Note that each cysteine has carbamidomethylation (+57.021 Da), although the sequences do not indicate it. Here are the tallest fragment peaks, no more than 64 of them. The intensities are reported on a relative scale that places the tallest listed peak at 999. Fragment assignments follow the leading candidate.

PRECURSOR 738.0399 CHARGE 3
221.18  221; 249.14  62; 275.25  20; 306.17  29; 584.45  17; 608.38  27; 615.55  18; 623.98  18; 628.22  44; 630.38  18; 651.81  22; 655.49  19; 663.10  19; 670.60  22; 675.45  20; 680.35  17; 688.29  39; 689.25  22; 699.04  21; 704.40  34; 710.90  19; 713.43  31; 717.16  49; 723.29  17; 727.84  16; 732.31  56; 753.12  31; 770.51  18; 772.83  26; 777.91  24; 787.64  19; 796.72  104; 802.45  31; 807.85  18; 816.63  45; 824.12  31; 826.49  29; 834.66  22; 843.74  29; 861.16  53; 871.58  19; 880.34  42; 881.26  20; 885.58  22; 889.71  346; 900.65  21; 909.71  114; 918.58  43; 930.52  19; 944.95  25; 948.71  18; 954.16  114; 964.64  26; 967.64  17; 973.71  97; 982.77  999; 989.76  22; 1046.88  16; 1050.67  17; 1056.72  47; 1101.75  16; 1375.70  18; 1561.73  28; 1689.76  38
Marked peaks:
  275.25 y2
  608.38 y10^2
  1375.70 y11
  688.29 y11^2
  753.12 y12^2
  796.72 y13^2
  861.16 y14^2
  954.16 y16^2
  982.77 y17^2
  249.14 b2
  306.17 b3
  944.95 y16-H2O^2
  973.71 y17-H2O^2
  221.18 a2
  889.71 y7 or y15^2
  732.31 p-H2O^3
Proposed sequence: TFGEGESECGIRPLFEKKK
Est. probability: 99%
PTMs: only the fixed ones | Molecular formula: C97H154N26O31S | Error: -0.7 ppm | Matched intensity: 64% | Bonds covered: 8 of 18 | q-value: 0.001 | Protein match: Prothrombin (F2, A0A6J0U649) | Position in protein: 326-344 | Residues the ladder does not order: T1-F2, E4-G5, G10-K17

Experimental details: Organism: Pogona vitticeps. The sample was digested using trypsin. What were the spectra measured on? Orbitrap Fusion Lumos. Expect fragment mass errors of up to 0.5 m/z.